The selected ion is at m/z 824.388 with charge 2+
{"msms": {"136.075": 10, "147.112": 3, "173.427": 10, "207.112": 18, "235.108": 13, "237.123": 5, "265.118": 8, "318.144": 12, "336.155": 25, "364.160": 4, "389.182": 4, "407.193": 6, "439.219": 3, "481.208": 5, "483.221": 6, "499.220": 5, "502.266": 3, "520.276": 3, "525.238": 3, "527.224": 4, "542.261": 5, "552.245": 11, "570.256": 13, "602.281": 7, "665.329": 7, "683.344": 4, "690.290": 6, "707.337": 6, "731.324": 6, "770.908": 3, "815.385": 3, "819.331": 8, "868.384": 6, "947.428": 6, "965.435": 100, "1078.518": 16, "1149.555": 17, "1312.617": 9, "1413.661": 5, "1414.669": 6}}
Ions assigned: 136.08 immonium Y | 147.11 y1 | 207.11 a2 | 235.11 b2 | 237.12 internal YT-CO | 265.12 internal YT | 318.14 b3-H2O | 336.16 b3 | 364.16 internal PHE | 439.22 y3 | 481.21 b4-H2O | 483.22 y7++ | 499.22 b4 | 527.22 internal PHEY | 542.26 a5 | 552.25 b5-H2O | 570.26 b5 | 602.28 y4 | 665.33 b6-H2O | 683.34 b6 | 690.29 internal PHEYY | 707.34 y11++ | 731.32 y5 | 815.39 p-H2O++ | 819.33 internal PHEYYE | 868.38 y6 | 947.43 y7-H2O | 965.44 y7 | 1078.52 y8 | 1149.56 y9 | 1312.62 y10 | 1413.66 y11 | 1414.67 y11 isotope
Top hit: AYTYAIPHEYYEK (confidence 0.99)
Formula: C79H106N16O23 | Share of listed intensity explained: 92% | Backbone bonds with an ion: 10 of 12 | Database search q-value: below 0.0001 | Protein match: butyrate kinase (ackA, C0D054) | Precursor neutral mass: 1646.761 Da

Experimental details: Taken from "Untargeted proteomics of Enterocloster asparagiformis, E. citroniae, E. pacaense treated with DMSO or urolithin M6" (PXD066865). The sample: material: cell lysate; treatment: vehicle (DMSO); time: 4 h. Digestion: trypsin. Spectrometer: Orbitrap Fusion.